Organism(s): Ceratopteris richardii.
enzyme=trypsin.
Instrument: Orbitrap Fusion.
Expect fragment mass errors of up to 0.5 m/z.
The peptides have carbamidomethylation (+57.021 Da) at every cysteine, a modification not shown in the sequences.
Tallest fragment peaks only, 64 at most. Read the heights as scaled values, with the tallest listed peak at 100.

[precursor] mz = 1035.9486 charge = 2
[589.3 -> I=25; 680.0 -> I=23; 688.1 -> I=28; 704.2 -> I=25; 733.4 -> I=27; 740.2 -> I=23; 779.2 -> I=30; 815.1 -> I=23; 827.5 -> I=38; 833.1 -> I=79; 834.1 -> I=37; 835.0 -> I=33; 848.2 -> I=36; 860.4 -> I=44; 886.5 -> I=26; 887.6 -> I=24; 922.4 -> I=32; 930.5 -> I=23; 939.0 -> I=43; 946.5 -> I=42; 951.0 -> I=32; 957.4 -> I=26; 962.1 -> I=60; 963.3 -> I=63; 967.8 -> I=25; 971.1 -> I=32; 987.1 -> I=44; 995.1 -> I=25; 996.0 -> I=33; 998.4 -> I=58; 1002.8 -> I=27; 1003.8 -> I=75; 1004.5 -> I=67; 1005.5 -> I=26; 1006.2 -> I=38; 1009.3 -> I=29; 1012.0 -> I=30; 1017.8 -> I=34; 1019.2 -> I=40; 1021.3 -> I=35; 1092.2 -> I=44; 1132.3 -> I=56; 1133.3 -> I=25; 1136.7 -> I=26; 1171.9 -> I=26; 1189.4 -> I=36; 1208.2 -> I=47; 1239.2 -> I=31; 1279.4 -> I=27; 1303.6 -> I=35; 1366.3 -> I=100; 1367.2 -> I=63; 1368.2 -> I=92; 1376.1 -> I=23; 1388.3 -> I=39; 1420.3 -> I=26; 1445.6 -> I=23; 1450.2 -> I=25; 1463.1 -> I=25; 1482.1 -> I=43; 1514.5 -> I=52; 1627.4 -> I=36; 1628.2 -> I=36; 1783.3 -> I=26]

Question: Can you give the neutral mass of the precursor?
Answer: Using (m/z − 1.00728) × 2, the mass is 2069.883 Da.

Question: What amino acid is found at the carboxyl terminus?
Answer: R (arginine).

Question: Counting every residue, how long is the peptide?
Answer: Residue count: 19.

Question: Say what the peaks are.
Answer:
m/z 589.3: y5
m/z 704.2: y6 +D
m/z 833.1: y7 +E
m/z 962.1: y8 +E
m/z 1132.3: y10 +VA
m/z 1279.4: y11 +M[+15.9949]
m/z 1366.3: y12 +S
m/z 1627.4: y14 +NF
m/z 922.4: y16++ +SE
m/z 951.0: y17++ +G
m/z 939.0: b9
m/z 1783.3: b17
m/z 815.1: y7-H2O
m/z 688.1: b7-NH3
m/z 834.1: y7 13C
m/z 1133.3: y10 13C
m/z 1367.2: y12 13C
m/z 1628.2: y14 13C

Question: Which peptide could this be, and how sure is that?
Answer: GIGSENFSM[+15.9949]VAEEDADDLR, probability 0.99

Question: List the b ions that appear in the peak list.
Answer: b9 and b17.

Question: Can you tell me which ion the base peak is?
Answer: m/z: 1366.3 | Ion: y12 | Description: the last 12 residues (SMVAEEDADDLR), charge 1+